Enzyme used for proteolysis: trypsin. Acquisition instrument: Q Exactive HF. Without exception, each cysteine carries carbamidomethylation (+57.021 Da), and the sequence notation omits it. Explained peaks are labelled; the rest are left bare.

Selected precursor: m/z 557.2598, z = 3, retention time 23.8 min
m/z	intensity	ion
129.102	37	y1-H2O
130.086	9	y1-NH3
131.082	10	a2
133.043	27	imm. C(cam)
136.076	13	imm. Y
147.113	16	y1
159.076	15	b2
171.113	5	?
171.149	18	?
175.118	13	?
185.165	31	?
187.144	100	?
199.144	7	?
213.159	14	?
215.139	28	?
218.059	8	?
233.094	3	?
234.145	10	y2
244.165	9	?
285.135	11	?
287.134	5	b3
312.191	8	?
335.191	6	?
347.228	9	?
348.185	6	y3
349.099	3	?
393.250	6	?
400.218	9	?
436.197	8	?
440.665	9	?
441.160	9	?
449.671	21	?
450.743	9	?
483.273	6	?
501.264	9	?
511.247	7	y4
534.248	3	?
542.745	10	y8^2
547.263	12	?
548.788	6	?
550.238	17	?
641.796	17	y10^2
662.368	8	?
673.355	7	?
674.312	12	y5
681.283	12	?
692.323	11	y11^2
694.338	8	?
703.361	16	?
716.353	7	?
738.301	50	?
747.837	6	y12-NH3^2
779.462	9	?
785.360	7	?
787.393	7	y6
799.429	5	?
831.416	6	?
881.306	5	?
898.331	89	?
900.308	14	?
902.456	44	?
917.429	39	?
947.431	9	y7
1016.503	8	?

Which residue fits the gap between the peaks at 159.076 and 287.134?
A gap of 128.058 fits glutamine (Q), residue mass 128.059.

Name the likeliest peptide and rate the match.
#1 TGQTPTHCIYYNSK (secure, 99%)
Another precursor seems to contribute: TLCGMNTCR, 2+, precursor 556.74. Ions: y1 175.118, b2 215.139, y3 436.197, y4 550.238, y5 681.283, y6 738.301, y7 898.331